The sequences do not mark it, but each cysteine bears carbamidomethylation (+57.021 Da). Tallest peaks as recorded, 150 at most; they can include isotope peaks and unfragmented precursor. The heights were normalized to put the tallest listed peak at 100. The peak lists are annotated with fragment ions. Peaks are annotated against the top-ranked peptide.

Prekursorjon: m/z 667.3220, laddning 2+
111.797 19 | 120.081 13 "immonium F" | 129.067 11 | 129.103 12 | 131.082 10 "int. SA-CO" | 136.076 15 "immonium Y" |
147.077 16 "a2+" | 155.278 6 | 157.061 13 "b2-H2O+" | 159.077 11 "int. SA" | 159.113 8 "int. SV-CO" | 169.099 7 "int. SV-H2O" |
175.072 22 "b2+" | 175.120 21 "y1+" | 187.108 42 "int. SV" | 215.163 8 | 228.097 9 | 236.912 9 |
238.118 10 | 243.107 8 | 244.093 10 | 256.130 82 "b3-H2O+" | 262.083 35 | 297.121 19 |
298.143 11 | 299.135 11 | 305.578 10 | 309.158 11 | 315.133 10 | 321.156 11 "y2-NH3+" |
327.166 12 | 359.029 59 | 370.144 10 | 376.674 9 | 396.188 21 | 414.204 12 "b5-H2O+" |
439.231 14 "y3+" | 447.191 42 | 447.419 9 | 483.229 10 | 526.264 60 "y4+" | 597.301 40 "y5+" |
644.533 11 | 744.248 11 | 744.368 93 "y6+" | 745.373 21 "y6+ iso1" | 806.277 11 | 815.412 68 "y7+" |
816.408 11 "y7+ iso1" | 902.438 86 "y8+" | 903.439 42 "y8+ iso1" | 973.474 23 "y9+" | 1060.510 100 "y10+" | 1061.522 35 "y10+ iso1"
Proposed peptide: SSVSASAFASTYR
Match probability: 99%
Modified residues: none
Formula: C57H88N16O21
Matched intensity: 68%
Bonds covered: 10 of 12
Source protein: Lysyl oxidase homolog 1 (LOXL1, Q08397)
Taxon: Homo sapiens
Precursor neutral mass: 1332.629 Da

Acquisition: Species of origin: Homo sapiens. Fragmented using HCD.